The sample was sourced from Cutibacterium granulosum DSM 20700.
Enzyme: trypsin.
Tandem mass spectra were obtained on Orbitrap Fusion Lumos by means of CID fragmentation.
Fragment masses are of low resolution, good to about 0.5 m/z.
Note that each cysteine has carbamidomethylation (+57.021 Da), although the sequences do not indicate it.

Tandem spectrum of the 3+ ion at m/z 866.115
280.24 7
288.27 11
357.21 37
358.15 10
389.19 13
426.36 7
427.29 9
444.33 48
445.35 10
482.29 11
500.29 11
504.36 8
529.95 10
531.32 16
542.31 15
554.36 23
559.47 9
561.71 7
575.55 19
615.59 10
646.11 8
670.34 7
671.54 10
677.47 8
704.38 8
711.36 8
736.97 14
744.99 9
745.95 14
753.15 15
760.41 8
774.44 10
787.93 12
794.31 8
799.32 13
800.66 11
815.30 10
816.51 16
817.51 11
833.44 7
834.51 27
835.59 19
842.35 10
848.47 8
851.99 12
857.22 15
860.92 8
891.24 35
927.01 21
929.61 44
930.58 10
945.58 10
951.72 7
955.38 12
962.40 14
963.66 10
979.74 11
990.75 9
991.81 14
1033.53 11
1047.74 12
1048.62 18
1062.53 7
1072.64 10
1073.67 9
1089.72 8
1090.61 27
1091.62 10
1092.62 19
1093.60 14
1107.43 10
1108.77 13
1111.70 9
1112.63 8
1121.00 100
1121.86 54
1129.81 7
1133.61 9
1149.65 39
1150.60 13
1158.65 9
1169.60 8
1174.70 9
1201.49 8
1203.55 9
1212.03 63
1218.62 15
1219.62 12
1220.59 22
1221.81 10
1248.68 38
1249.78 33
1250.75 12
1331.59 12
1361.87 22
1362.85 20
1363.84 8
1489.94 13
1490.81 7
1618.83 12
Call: AERPYQALYGVIQGAQYEDLRR
Match probability: 99%
Calculated mass: 2595.3194 Da
From protein: Queuine tRNA-ribosyltransferase (tgt, U1F3M0)
Location: 210-231
Taxon: Cutibacterium granulosum
Measured neutral mass: 2595.323 Da
Stretches of unproven order: A1-R3, P4-Y5, Q6-A7, G14-Y17
Peaks accounted for: y19++ 1121.00, b21++ 1212.03, y3+ 444.33, b8+ 929.61, b10+ 1149.65, b11+ 1248.68, b3+ 357.21, y15++ 891.24, b11+ isotope 1249.78, y14++ or y6-NH3+ 834.51, y9-NH3+ 1090.61, y9++ 554.36, b12+ 1361.87, b12+ isotope 1362.85, b10++ 575.55, b9+ 1092.62, b7+ 816.51, y10-NH3+ 1218.62, y13++ 753.15, b9+ isotope 1093.60, b13+ 1489.94, b10+ isotope 1150.60, b17++ 955.38, y10-NH3+ isotope 1219.62, y8-NH3+ 1033.53, b15-H2O++ 800.66, b7+ isotope 817.51, b8+ isotope 930.58, b3+ isotope 358.15, y9-NH3+ isotope 1091.62, y3+ isotope 445.35, y17++ 990.75, b20++ 1133.61, y4+ 559.47, y9-H2O+ 1089.72, y5-H2O+ 670.34, y4++ 280.24, b13+ isotope 1490.81, y6-H2O+ 833.44